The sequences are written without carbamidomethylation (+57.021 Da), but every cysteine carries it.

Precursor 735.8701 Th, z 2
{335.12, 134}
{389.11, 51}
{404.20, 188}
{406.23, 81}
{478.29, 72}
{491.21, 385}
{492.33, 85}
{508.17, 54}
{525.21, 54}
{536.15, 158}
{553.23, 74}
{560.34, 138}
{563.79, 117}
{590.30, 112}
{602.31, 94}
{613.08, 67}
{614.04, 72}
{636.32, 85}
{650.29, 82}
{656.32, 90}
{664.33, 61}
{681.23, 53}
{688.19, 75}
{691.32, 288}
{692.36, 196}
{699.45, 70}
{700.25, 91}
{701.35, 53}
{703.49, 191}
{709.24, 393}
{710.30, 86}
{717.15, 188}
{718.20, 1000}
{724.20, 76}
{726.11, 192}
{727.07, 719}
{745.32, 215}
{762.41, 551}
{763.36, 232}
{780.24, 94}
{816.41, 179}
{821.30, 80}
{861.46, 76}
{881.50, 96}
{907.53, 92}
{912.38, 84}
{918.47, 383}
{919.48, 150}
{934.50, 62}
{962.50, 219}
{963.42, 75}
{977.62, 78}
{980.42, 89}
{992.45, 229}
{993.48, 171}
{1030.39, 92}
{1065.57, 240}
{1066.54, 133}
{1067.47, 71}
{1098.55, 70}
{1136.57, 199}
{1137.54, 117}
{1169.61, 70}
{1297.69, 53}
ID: NGYAFGVATVSTQR
Certainty: very high, 99%
Formula: C64H99N19O21
Mass error: -0.4 ppm
Matched intensity: 55%
Bonds covered: 10 of 13
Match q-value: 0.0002
Peaks accounted for: b3 335.12; b4-NH3 389.11; y3 404.20; b4 406.23; y4 491.21; y4 isotope 492.33; a5 525.21; b5-NH3 536.15; b5 553.23; y5 590.30; y12(2+) 650.29; a7 681.23; y6 691.32; b7 709.24; b7 isotope 710.30; parent-H2O(2+) 727.07; y7-NH3 745.32; y7 762.41; b8 780.24; y8 861.46; b9 881.50; y9 918.47; y9 isotope 919.48; b10-H2O 962.50; b10 980.42; y10 1065.57; y10 isotope 1066.54; b11 1067.47; y11 1136.57; y11 isotope 1137.54

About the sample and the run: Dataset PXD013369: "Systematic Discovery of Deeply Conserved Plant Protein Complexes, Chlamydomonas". The biological material was derived from Chlamydomonas reinhardtii. Sample details: run type: fraction series; strain: UTEX 2337 (cell wall-less); material: whole cells; extract: nuclear extract (CelLytic PN kit); method: size exclusion fractionation (BioSep-SEC-s4000), Orbitrap Fusion; fraction: 14. The digest was prepared with trypsin. Fragment m/z values are accurate only to about 0.5.